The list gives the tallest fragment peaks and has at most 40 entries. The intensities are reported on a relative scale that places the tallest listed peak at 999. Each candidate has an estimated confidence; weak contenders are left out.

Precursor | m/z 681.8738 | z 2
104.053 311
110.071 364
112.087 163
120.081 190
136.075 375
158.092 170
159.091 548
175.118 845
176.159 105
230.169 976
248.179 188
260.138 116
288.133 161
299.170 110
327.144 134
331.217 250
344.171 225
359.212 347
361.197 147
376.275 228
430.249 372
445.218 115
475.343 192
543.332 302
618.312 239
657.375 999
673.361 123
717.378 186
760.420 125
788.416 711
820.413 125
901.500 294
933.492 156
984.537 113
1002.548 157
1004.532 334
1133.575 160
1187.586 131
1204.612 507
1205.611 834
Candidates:
1) [+229.1629]-EALNMLTWR | 99%
Mods: a TMT 6/10/11-plex tag on the N-terminus
Error: +0.1 ppm
Bonds covered: 8 of 8
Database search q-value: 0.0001
Protein match: CD109 antigen (CD109, Q6YHK3)
Location: 1106-1114
Organism: Homo sapiens
Ions assigned: b4+ 657.375, intact tag 230.169, y1+ 175.118, b5+ 788.416, immonium W 159.091, b2+ 430.249, b1+ 359.212, y8+ 1004.532, immonium M 104.053, b3+ 543.332, b6+ 901.500, a1+ 331.217, y2-NH3+ 344.171, y1-NH3+ 158.092, immonium R-NH3 112.087, internal TW 288.133, b7+ 1002.548, y7+ 933.492, y2+ 361.197, a5+ 760.420, y6+ 820.413, prec-NH3++ 673.361, internal TW-CO 260.138, y3-NH3+ 445.218, b7-H2O+ 984.537, internal ALN 299.170

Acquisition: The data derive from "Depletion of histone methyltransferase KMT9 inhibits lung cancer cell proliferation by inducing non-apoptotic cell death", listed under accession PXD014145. This one is from Homo sapiens. The study asks what the histone methyltransferase KMT9 does in lung cancer cells. A549 lung adenocarcinoma cells were transfected with control siRNA or siRNA against KMT9alpha (4 replicates each), and proteomes were compared by TMT multiplexing alongside RNA-Seq and functional assays. Sample conditions: strain: A549; material: cells; time: 3 days after transfection; medium: DMEM with 10% fetal calf serum; mixed conditions: siControl and siKMT9alpha knock-down, 4 replicates each. The proteins had been digested by trypsin. Fragment spectra were generated by HCD and measured on Q Exactive.